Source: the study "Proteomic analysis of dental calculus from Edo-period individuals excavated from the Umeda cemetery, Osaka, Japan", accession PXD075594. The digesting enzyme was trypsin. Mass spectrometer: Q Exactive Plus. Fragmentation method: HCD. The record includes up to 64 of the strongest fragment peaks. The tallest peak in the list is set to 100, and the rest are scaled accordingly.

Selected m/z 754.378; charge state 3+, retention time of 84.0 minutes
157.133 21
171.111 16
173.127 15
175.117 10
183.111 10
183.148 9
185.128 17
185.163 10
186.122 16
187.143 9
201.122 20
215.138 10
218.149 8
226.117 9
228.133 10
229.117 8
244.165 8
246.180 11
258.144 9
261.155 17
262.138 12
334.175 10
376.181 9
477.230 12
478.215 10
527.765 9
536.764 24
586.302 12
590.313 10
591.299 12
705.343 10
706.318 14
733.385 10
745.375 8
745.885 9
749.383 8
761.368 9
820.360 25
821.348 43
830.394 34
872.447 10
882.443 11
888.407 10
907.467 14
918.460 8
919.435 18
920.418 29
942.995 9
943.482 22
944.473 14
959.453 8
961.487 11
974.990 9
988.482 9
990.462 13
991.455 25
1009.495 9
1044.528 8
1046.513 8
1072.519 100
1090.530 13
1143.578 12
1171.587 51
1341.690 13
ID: ALTERGSDIEVVAVN[Deamidated]DLTDN[Deamidated]K
Confidence in the match: 0.90
Not ruled out: ALTERGSDIEVVAVN[Deamidated]DLTDNK picked at isotope +1, probability 0.05
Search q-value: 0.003
Observed mass: 2260.112 Da
Peak labels (best match): 157.133 a2 | 171.111 int. VA | 185.128 b2 | 187.143 int. LT-CO | 201.122 int. DI-CO | 215.138 int. LT | 229.117 int. DI | 262.138 y2 | 478.215 y4 | 527.765 b10-H2O++ | 536.764 b10++ | 586.302 b11++ | 591.299 y5 | 706.318 y6 | 821.348 y7 | 830.394 b8 | 920.418 y8 | 942.995 b18++ | 943.482 b9 | 988.482 y18++ | 991.455 y9 | 1044.528 a10 | 1072.519 b10 | 1090.530 y10 | 1171.587 b11 | 1341.690 b13